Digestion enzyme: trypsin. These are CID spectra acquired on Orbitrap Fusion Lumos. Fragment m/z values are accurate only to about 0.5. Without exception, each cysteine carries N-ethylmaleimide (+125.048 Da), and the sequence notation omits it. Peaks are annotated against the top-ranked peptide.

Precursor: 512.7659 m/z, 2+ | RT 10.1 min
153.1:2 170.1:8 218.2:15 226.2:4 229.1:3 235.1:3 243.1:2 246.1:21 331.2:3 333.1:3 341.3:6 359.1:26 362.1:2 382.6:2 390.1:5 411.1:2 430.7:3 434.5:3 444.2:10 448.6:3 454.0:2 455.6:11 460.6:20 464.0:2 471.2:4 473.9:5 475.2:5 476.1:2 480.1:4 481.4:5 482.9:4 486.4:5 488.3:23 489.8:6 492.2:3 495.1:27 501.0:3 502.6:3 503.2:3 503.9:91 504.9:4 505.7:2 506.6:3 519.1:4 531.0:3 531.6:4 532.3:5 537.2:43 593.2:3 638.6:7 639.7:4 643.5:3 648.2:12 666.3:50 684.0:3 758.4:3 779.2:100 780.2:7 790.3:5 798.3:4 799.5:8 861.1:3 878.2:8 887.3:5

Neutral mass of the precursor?
Take the m/z, subtract 1.00728, multiply what remains by 2, and you get 1023.517 Da.

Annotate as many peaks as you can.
{"a2": 218.2, "b2-NH3": 229.1, "b2": 246.1, "a3": 331.2, "b3": 359.1, "y8²⁺": 455.6, "b4-NH3": 471.2, "b4": 488.3, "parent-H2O²⁺": 503.9, "y5": 537.2, "y6-H2O": 648.2, "y6": 666.3, "y7": 779.2, "y7+i": 780.2}

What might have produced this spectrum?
{"NMLEPVGHK": "99%"}